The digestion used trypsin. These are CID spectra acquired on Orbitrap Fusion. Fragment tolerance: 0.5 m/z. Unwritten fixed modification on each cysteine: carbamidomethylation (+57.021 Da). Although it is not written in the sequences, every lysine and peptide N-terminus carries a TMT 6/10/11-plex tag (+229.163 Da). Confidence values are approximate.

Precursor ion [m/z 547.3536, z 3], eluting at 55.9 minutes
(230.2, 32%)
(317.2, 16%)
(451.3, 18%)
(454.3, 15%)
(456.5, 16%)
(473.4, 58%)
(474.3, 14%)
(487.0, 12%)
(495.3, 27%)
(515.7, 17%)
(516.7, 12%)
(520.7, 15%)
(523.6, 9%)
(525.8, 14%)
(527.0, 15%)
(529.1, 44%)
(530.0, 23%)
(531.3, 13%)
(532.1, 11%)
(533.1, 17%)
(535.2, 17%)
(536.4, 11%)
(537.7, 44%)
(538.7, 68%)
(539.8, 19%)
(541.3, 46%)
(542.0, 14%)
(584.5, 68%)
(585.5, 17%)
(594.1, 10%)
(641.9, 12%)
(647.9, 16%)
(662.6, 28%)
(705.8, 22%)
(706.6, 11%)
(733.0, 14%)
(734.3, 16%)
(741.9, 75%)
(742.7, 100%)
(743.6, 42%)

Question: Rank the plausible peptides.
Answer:
#1 SHLTAAKPK, high, 99%

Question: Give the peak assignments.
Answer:
b7++: 584.5
y2: 473.4
parent-H2O+++: 541.3
y6++: 537.7
y8++: 662.6
y4++: 451.3
b1: 317.2
b2: 454.3
y2 13C: 474.3
y5++: 487.0
y7++: 594.1

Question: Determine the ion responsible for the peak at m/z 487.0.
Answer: m/z 487.0 = y5++; the last 5 residues (AAKPK), charge 2+.

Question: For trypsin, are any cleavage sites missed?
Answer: No site was missed.

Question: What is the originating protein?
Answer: Protein TANC1 (TANC1, Q9C0D5), residues 1845 to 1853.

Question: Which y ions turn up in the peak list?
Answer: y2, y4, y5, y6, y7 and y8.